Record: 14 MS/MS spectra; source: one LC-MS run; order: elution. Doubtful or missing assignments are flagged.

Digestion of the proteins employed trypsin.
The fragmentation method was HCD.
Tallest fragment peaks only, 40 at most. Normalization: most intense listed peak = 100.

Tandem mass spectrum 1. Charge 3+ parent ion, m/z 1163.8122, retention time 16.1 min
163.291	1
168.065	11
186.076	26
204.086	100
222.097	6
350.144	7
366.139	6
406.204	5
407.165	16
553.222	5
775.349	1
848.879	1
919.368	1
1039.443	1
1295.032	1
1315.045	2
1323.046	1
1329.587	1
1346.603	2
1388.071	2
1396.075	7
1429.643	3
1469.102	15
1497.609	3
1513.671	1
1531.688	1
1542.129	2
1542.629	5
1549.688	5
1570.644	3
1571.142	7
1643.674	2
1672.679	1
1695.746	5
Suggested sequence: not identified
Precursor neutral mass: 3488.415 Da

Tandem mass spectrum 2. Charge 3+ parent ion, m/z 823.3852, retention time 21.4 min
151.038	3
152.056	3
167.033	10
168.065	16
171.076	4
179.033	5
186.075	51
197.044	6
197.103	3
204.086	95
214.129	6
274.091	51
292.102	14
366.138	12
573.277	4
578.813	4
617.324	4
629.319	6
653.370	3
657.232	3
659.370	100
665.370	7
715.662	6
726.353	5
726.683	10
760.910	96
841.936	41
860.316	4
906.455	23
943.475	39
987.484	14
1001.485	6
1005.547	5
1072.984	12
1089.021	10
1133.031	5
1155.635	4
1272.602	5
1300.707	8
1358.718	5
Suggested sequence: unknown
Precursor neutral mass: 2467.134 Da

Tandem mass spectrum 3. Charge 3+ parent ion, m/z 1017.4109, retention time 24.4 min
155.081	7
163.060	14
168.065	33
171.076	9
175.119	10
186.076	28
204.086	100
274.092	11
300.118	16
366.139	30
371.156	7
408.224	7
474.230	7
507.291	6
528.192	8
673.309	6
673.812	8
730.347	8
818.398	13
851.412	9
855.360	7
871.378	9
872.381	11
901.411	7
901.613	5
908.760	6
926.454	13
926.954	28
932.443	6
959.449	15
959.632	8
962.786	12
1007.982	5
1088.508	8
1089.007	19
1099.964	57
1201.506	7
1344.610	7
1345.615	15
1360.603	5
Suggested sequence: not identified
Precursor neutral mass: 3049.211 Da

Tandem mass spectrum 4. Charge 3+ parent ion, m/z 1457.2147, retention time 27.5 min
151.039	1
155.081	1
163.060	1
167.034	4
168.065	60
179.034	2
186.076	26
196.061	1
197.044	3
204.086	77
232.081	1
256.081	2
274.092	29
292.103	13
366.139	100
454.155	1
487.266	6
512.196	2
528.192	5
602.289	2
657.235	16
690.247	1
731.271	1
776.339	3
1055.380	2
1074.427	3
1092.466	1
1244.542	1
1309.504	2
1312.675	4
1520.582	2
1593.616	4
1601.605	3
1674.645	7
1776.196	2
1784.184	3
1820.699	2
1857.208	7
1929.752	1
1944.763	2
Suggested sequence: GN[+2424.8671]FSTEGC[+57.0215]GC[+57.0215]VC[+57.0215]EPGWK
Match probability: 90%
Precursor neutral mass: 4368.622 Da
Marked peaks: {"int(PG)": 155.081, "HexNAc-2H2O": 168.065, "HexNAc-H2O": 186.076, "HexNAc": 204.086, "NeuAc-H2O": 274.092, "NeuAc": 292.103, "HexHexNAc": 366.139, "y4+": 487.266, "HexHexNAcFuc": 512.196, "Hex2HexNAc": 528.192, "HexHexNAcNeuAc": 657.235, "y6+": 776.339, "Y1++": 1074.427, "y9+": 1092.466, "y11+": 1309.504, "Y0+": 1944.763}

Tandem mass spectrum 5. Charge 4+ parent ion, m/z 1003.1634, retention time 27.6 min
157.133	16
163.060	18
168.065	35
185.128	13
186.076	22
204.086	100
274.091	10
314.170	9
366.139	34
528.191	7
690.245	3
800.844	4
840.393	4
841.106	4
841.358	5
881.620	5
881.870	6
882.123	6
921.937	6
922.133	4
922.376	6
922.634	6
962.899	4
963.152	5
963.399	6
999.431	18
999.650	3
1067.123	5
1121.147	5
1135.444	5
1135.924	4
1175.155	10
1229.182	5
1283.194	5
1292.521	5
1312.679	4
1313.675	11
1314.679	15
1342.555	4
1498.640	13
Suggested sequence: not identified
Precursor neutral mass: 4008.624 Da

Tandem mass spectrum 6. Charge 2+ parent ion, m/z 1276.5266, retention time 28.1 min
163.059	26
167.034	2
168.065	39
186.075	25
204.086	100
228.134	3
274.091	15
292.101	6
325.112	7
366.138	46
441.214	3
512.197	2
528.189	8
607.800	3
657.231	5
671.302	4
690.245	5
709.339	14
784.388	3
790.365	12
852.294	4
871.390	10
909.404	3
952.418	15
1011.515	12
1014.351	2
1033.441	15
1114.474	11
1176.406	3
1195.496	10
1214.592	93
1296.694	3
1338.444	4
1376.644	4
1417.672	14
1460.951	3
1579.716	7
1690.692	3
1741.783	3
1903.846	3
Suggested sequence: INITEMYK carrying about 1541 Da of N-glycan of unsettled composition
Match probability: 90%
Precursor neutral mass: 2551.039 Da
Marked peaks: {"HexNAc-2H2O": 168.065, "HexNAc-H2O": 186.075, "HexNAc": 204.086, "b2+": 228.134, "HexHexNAc": 366.138, "y3+": 441.214, "Hex2HexNAc": 528.189, "Y1++": 607.800, "y5+": 671.302, "Y2++": 709.339, "y6+": 784.388, "Y3++": 790.365, "Y4++": 871.390, "Y5++": 952.418, "Y0+": 1011.515, "Y1+": 1214.592, "Y2+": 1417.672, "Y3+": 1579.716, "Y4+": 1741.783, "Y5+": 1903.846}

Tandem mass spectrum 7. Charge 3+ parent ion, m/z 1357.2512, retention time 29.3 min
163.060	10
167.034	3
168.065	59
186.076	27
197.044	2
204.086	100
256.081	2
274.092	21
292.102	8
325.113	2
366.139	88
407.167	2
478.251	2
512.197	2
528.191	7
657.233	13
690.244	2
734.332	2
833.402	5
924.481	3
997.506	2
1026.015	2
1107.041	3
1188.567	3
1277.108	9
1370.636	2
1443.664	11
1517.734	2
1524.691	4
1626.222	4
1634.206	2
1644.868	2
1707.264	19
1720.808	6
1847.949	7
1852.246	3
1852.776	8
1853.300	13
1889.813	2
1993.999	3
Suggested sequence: none found
Precursor neutral mass: 4068.732 Da

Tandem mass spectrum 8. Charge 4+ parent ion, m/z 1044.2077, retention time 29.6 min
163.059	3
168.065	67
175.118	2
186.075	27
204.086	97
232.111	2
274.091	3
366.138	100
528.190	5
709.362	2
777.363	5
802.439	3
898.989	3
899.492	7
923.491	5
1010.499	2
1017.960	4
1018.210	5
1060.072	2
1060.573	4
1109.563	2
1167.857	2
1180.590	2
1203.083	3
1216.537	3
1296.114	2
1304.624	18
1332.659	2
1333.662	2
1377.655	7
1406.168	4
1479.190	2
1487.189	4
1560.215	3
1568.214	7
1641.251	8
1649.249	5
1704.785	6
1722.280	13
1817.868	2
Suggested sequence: GN[+1768.6395]TTTLISENGHAADTLTATNFR
Match probability: 90%
Precursor neutral mass: 4172.802 Da
Marked peaks: {"HexNAc-2H2O": 168.065, "y1+": 175.118, "HexNAc-H2O": 186.075, "HexNAc": 204.086, "HexHexNAc": 366.138, "Hex2HexNAc": 528.190, "y6+": 709.362, "y8+": 923.491, "y10+": 1109.563, "y11+": 1180.590, "Y0++": 1203.083, "Y1++": 1304.624, "Y1+Fuc++": 1377.655, "Y2++": 1406.168, "Y2+Fuc++": 1479.190, "Y3++": 1487.189, "Y4++": 1568.214, "Y5++": 1649.249, "y16+": 1704.785, "y17+": 1817.868}

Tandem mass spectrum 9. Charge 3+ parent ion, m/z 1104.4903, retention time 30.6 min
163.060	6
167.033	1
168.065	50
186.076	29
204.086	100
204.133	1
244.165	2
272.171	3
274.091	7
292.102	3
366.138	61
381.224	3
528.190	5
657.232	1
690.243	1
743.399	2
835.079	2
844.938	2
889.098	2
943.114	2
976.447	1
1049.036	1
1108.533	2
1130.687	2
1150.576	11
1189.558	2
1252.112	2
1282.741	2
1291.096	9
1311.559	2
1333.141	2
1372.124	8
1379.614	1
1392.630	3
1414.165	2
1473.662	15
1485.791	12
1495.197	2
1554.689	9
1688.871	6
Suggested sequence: AEFNITLIHPK carrying about 2029 Da of N-glycan of unsettled composition
Match probability: 90%
Precursor neutral mass: 3310.449 Da
Marked peaks: {"HexNAc-2H2O": 168.065, "HexNAc-H2O": 186.076, "HexNAc": 204.086, "y2+": 244.165, "HexHexNAc": 366.138, "y3+": 381.224, "Hex2HexNAc": 528.190, "Y1++": 743.399, "Y2++": 844.938, "Y1+": 1485.791, "Y2+": 1688.871}

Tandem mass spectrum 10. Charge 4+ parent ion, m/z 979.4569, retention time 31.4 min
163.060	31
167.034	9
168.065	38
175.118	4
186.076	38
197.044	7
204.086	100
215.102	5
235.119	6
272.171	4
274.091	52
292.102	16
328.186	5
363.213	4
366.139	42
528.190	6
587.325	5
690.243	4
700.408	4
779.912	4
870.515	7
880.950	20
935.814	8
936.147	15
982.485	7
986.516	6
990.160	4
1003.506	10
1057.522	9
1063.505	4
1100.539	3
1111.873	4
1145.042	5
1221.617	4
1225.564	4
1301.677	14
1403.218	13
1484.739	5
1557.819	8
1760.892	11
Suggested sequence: no peptide assigned
Precursor neutral mass: 3913.798 Da

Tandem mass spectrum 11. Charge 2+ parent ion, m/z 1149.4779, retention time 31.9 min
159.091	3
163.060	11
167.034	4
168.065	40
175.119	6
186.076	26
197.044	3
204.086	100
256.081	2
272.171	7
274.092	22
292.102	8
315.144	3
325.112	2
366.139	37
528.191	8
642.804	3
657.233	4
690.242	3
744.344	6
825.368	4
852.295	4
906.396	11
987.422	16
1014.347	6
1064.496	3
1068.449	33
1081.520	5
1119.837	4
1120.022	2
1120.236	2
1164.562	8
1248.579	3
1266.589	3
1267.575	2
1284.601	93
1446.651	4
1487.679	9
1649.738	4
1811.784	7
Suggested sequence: WQMNFTVR with an N-glycan of about 1216 Da, composition not settled
Match probability: 90%
Precursor neutral mass: 2296.941 Da
Marked peaks: {"immonium W": 159.091, "HexNAc-2H2O": 168.065, "y1+": 175.119, "HexNAc-H2O": 186.076, "HexNAc": 204.086, "b2+": 315.144, "HexHexNAc": 366.139, "Hex2HexNAc": 528.191, "Y1++": 642.804, "Y2++": 744.344, "Y3++": 825.368, "Y4++": 906.396, "Y5++": 987.422, "Y0+": 1081.520, "Y1+": 1284.601, "Y2+": 1487.679, "Y3+": 1649.738, "Y4+": 1811.784}

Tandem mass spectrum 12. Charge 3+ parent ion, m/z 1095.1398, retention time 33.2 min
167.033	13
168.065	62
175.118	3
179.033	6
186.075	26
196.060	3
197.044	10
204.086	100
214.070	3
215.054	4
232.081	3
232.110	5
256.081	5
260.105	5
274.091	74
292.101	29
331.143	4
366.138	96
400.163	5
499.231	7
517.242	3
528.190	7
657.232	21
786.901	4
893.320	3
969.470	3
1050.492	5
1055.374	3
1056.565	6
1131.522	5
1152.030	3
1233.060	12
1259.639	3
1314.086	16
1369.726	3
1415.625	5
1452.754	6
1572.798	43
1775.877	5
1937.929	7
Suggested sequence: C[+57.0215]VASVPSIPGLN[+1913.6770]R
Match probability: 90%
Precursor neutral mass: 3282.398 Da
Marked peaks: {"HexNAc-2H2O": 168.065, "y1+": 175.118, "HexNAc-H2O": 186.075, "HexNAc": 204.086, "a2+": 232.110, "b2+": 260.105, "NeuAc-H2O": 274.091, "NeuAc": 292.101, "b3+": 331.143, "HexHexNAc": 366.138, "b4-H2O+": 400.163, "b5-H2O+": 499.231, "b5+": 517.242, "Hex2HexNAc": 528.190, "HexHexNAcNeuAc": 657.232, "Y1++": 786.901, "Y3++": 969.470, "Y4++": 1050.492, "Y5++": 1131.522, "Y0+": 1369.726, "Y1+": 1572.798, "Y2+": 1775.877, "Y3+": 1937.929}

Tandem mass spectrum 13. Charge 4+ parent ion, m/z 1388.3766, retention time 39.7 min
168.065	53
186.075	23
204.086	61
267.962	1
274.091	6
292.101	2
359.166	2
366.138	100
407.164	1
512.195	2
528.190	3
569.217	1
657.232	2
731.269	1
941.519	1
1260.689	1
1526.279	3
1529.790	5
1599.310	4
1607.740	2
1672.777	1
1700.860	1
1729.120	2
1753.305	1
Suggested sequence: none found
Precursor neutral mass: 5549.477 Da

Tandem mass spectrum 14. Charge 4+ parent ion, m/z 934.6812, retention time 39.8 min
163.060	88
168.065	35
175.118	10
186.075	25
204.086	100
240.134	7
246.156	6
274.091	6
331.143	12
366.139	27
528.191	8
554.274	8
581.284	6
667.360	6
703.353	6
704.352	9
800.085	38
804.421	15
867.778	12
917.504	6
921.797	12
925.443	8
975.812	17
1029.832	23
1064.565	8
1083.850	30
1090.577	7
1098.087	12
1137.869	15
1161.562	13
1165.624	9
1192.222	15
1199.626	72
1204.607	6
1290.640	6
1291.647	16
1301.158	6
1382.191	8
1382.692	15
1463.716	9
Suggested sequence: LGSFEGLVNLTFIHLQHNR plus an N-glycan near 1541 Da; its composition is open
Match probability: 90%
Precursor neutral mass: 3734.696 Da
Marked peaks: {"HexNAc-2H2O": 168.065, "y1+": 175.118, "HexNAc-H2O": 186.075, "HexNAc": 204.086, "b3-H2O+": 240.134, "HexHexNAc": 366.139, "Hex2HexNAc": 528.191, "y4+": 554.274, "y5+": 667.360, "b7+": 704.352, "Y1+++": 800.085, "y6+": 804.421, "Y2+++": 867.778, "y7+": 917.504, "Y3+++": 921.797, "Y4+++": 975.812, "Y5+++": 1029.832, "y8+": 1064.565, "Y0++": 1098.087, "y9+": 1165.624, "Y1++": 1199.626, "Y2++": 1301.158, "Y3++": 1382.191, "Y3++ isotope": 1382.692}